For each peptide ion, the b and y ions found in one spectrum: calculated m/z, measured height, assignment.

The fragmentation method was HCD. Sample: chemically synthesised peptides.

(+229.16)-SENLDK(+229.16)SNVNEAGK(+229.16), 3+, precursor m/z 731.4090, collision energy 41
317.202[0.300] = b(1)+;
376.276[0.360] = y(1)+;
433.297[0.570] = y(2)+;
446.245[0.390] = b(2)+;
504.334[0.640] = y(3)+;
560.288[0.420] = b(3)+;
573.332[0.140] = b(6)++;
616.848[0.130] = b(7)++;
633.377[0.270] = y(4)+;
673.372[0.240] = b(4)+;
673.869[0.550] = b(8)++;
702.914[0.360] = y(9)++;
723.404[0.110] = b(9)++;
747.420[0.520] = y(5)+;
760.428[0.060] = y(10)++;
780.425[0.230] = b(10)++;
788.399[1.000] = b(5)+;
816.970[0.030] = y(11)++;
844.946[0.200] = b(11)++;
846.488[0.180] = y(6)+;
873.991[0.060] = y(12)++;
880.465[0.070] = b(12)++;
908.976[0.030] = b(13)++;
960.531[0.170] = y(7)+;
1047.563[0.230] = y(8)+;
1346.732[0.080] = b(8)+

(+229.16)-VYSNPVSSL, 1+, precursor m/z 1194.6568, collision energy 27
329.239[0.200] = b(1)+;
492.302[0.250] = b(2)+;
502.287[0.150] = y(5)+;
579.334[0.230] = b(3)+;
616.330[0.030] = y(6)+;
693.377[1.000] = b(4)+;
790.430[0.110] = b(5)+;
866.425[0.050] = y(8)+;
889.498[0.480] = b(6)+;
976.530[0.320] = b(7)+;
1063.562[0.180] = b(8)+

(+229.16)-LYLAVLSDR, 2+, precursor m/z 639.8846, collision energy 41
175.119[1.000] = y(1)+;
290.146[0.060] = y(2)+;
343.254[0.420] = b(1)+;
377.178[0.070] = y(3)+;
490.262[0.070] = y(4)+;
506.318[0.400] = b(2)+;
589.330[0.060] = y(5)+;
619.402[0.380] = b(3)+;
660.367[0.140] = y(6)+;
690.439[0.710] = b(4)+;
773.452[0.140] = y(7)+;
789.507[0.330] = b(5)+;
902.591[0.050] = b(6)+;
936.515[0.290] = y(8)+;
989.623[0.010] = b(7)+;
1104.650[0.090] = b(8)+

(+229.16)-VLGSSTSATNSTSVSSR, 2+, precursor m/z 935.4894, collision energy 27
175.119[0.210] = y(1)+;
262.151[0.050] = y(2)+;
329.239[1.000] = b(1)+;
349.183[0.150] = y(3)+;
442.323[0.630] = b(2)+;
448.251[0.080] = y(4)+;
499.344[0.240] = b(3)+;
535.283[0.090] = y(5)+;
586.376[0.210] = b(4)+;
636.331[0.050] = y(6)+;
774.456[0.130] = b(6)+;
837.406[0.090] = y(8)+;
861.488[0.120] = b(7)+;
932.525[0.140] = b(8)+;
938.454[0.170] = y(9)+;
1009.491[0.090] = y(10)+;
1033.573[0.070] = b(9)+;
1096.523[0.130] = y(11)+;
1147.616[0.080] = b(10)+;
1197.571[0.060] = y(12)+;
1284.603[0.090] = y(13)+;
1335.695[0.050] = b(12)+;
1371.635[0.070] = y(14)+;
1428.656[0.250] = y(15)+;
1541.740[0.270] = y(16)+

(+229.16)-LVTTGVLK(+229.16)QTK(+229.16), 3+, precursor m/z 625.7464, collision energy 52
343.254[1.000] = b(1)+;
376.276[0.270] = y(1)+;
442.323[0.370] = b(2)+;
477.323[0.200] = y(2)+;
543.370[0.190] = b(3)+;
605.382[0.120] = y(3)+;
616.411[0.020] = y(7)++;
644.418[0.100] = b(4)+;
701.440[0.280] = b(5)+;
800.508[0.130] = b(6)+;
913.592[0.030] = b(7)+;
962.640[0.020] = y(4)+

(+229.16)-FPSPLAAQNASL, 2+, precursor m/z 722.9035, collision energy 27
132.102[0.062] = y(1)+;
219.134[0.219] = y(2)+;
377.239[0.281] = b(1)+;
404.214[0.156] = y(4)+;
532.273[0.062] = y(5)+;
561.323[0.406] = b(3)+;
771.460[0.625] = b(5)+;
842.497[1.000] = b(6)+;
913.534[0.906] = b(7)+;
1041.593[0.500] = b(8)+;
1155.636[0.156] = b(9)+

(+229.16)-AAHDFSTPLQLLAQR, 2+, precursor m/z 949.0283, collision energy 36
175.119[1.000] = y(1)+;
301.207[0.688] = b(1)+;
303.178[0.065] = y(2)+;
372.244[0.753] = b(2)+;
374.215[0.117] = y(3)+;
480.243[0.039] = b(7)++;
487.299[0.104] = y(4)+;
509.303[0.273] = b(3)+;
585.311[0.078] = b(9)++;
600.383[0.117] = y(5)+;
624.330[0.818] = b(4)+;
649.341[0.182] = b(10)++;
705.883[0.078] = b(11)++;
728.441[0.052] = y(6)+;
771.399[0.182] = b(5)+;
858.431[0.130] = b(6)+;
938.578[0.312] = y(8)+;
959.478[0.169] = b(7)+;
1039.626[0.052] = y(9)+;
1126.658[0.143] = y(10)+;
1273.726[0.325] = y(11)+;
1388.753[0.156] = y(12)+;
1596.849[0.039] = y(14)+

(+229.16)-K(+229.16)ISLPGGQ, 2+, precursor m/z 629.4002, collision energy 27
147.076[0.110] = y(1)+;
204.098[0.050] = y(2)+;
261.119[0.040] = y(3)+;
358.172[1.000] = y(4)+;
450.818[0.640] = b(4)++;
471.256[0.080] = y(5)+;
499.344[0.080] = b(5)++;
527.855[0.180] = b(6)++;
556.366[0.340] = b(7)++;
558.288[0.010] = y(6)+;
587.428[0.080] = b(1)+;
671.372[0.010] = y(7)+;
700.512[0.070] = b(2)+;
787.544[0.120] = b(3)+;
900.628[0.520] = b(4)+;
1054.703[0.020] = b(6)+;
1111.724[0.050] = b(7)+

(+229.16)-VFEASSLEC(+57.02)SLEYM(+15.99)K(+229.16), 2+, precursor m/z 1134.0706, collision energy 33
329.239[1.000] = b(1)+;
376.276[0.570] = y(1)+;
476.307[0.410] = b(2)+;
523.311[0.190] = y(2)+;
605.350[0.810] = b(3)+;
676.387[0.570] = b(4)+;
686.374[0.270] = y(3)+;
763.419[0.370] = b(5)+;
815.417[0.150] = y(4)+;
850.451[0.310] = b(6)+;
928.501[0.060] = y(5)+;
963.535[0.290] = b(7)+;
1015.533[0.080] = y(6)+;
1092.578[0.390] = b(8)+;
1175.564[0.130] = y(7)+;
1252.608[0.090] = b(9)+;
1304.606[0.120] = y(8)+;
1339.640[0.060] = b(10)+;
1417.690[0.030] = y(9)+;
1452.724[0.080] = b(11)+;
1504.723[0.030] = y(10)+;
1581.767[0.140] = b(12)+;
1591.755[0.060] = y(11)+;
1662.792[0.030] = y(12)+;
1744.830[0.020] = b(13)+